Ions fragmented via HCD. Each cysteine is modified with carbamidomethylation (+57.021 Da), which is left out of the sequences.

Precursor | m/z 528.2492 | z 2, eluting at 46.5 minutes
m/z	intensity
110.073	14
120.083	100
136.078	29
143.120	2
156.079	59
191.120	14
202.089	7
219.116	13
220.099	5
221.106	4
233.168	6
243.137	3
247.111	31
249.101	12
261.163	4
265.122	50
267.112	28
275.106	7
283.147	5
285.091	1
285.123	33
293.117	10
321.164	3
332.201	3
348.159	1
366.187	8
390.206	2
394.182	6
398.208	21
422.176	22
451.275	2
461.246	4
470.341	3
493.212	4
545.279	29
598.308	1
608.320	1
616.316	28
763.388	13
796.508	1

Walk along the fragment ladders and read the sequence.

The neutral mass of the precursor (m/z 528.2492, 2+) is 1054.484 Da.

We read the y series from the C-terminus, starting from water plus a proton (19.018):
y1 156.079: +137.061 = H
y2 285.123: +129.044 = E
y3 398.208: +113.085 = L/I
y4 545.279: +147.071 = F
y5 616.316: +71.037 = A
y6 763.388: +147.072 = F
The last y ion falls 292.10 short of MH+, which corresponds to a gap (could be E + Y, in either order)

What the steps support is <gap 292.10>FAFLEH; they leave the rest open. L is written for L/I.

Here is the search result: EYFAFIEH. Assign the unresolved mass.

- EY: calculated 292.106, observed 292.10
Peptide mass: 1054.476 Da (calculated).

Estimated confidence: 0.99
Interpreted peaks: H immonium at 110.073, F immonium at 120.083, Y immonium at 136.078, y1+ at 156.079, internal FA-CO at 191.120, internal FA at 219.116, internal FI-CO at 233.168, internal IE at 243.137, internal FI at 261.163, a2+ at 265.122, y2-H2O+ at 267.112, b2-H2O+ at 275.106, y2+ at 285.123, b2+ at 293.117, internal AFI at 332.201, internal FAF at 366.187, internal FIE at 390.206, y3+ at 398.208, b3-H2O+ at 422.176, internal AFIE at 461.246, b4-H2O+ at 493.212, y4+ at 545.279, y5-H2O+ at 598.308, y5+ at 616.316, y6+ at 763.388